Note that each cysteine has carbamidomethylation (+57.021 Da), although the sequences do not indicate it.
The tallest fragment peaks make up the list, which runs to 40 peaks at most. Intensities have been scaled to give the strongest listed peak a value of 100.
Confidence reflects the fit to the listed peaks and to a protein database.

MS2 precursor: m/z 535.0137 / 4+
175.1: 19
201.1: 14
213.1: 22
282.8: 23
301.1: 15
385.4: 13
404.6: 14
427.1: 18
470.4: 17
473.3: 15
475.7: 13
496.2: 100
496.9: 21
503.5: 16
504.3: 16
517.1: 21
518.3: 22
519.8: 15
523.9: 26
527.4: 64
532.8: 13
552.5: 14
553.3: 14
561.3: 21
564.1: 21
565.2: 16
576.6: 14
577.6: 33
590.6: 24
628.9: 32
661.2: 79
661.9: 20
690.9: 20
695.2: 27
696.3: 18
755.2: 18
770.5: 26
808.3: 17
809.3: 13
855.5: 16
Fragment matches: y1 +R at 175.1 | y3 +HD at 427.1 | y4 +H at 564.1 | y5 +M at 695.2 | y6 +L at 808.3 | y6^2+ at 404.6 | y8^2+ +NM at 527.4 | y9^2+ +V at 576.6 | y11^2+ +DI at 690.9 | y15^3+ at 628.9 | y16^3+ +P at 661.2 | y8-18^2+ at 518.3
Rank 1: [Formyl]-QPDLFKDIVNMLMHHDR
P(correct): 80%

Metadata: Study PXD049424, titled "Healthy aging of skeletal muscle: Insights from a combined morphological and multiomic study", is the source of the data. Sample origin: Homo sapiens. The protease here was trypsin. Instrument = Orbitrap Fusion Lumos; fragmentation = HCD. Fragments were measured at unit resolution, so match them within 0.5 m/z.